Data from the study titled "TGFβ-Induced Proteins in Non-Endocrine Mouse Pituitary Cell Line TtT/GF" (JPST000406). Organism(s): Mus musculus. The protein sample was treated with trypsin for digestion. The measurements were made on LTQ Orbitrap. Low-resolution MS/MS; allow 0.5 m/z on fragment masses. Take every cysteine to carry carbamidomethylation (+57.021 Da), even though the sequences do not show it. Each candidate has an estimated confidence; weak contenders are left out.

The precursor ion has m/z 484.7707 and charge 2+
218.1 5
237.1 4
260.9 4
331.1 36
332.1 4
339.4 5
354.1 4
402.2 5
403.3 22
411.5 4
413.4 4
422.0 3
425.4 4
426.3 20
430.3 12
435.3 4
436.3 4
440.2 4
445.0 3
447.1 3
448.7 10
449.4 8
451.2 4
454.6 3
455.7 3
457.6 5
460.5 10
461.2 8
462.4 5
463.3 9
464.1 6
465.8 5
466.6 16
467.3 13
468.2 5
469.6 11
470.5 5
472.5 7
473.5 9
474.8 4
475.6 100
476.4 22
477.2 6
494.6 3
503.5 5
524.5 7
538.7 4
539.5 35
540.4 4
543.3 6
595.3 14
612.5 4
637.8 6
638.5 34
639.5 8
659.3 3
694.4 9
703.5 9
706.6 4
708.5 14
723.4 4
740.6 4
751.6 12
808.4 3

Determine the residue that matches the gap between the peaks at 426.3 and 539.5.
Between the peaks lies a gap of 113.2, matching leucine or isoleucine (L/I), for which the residue mass is 113.1.

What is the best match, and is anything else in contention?
CGLVLSWK[+6.0201] (confidence 99%)

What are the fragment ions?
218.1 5 b2
237.1 4 n/a
260.9 4 n/a
331.1 36 b3
332.1 4 n/a
339.4 5 y2
354.1 4 n/a
402.2 5 n/a
403.3 22 n/a
411.5 4 n/a
413.4 4 n/a
422.0 3 n/a
425.4 4 n/a
426.3 20 y3
430.3 12 b4
435.3 4 n/a
436.3 4 n/a
440.2 4 n/a
445.0 3 n/a
447.1 3 n/a
448.7 10 n/a
449.4 8 n/a
451.2 4 n/a
454.6 3 n/a
455.7 3 n/a
457.6 5 n/a
460.5 10 n/a
461.2 8 n/a
462.4 5 n/a
463.3 9 n/a
464.1 6 n/a
465.8 5 n/a
466.6 16 n/a
467.3 13 n/a
468.2 5 n/a
469.6 11 n/a
470.5 5 n/a
472.5 7 n/a
473.5 9 n/a
474.8 4 n/a
475.6 100 precursor-H2O 2+
476.4 22 n/a
477.2 6 n/a
494.6 3 n/a
503.5 5 n/a
524.5 7 n/a
538.7 4 n/a
539.5 35 y4
540.4 4 y4 isotope
543.3 6 b5
595.3 14 n/a
612.5 4 n/a
637.8 6 n/a
638.5 34 y5
639.5 8 y5 isotope
659.3 3 n/a
694.4 9 n/a
703.5 9 n/a
706.6 4 n/a
708.5 14 n/a
723.4 4 n/a
740.6 4 n/a
751.6 12 y6
808.4 3 n/a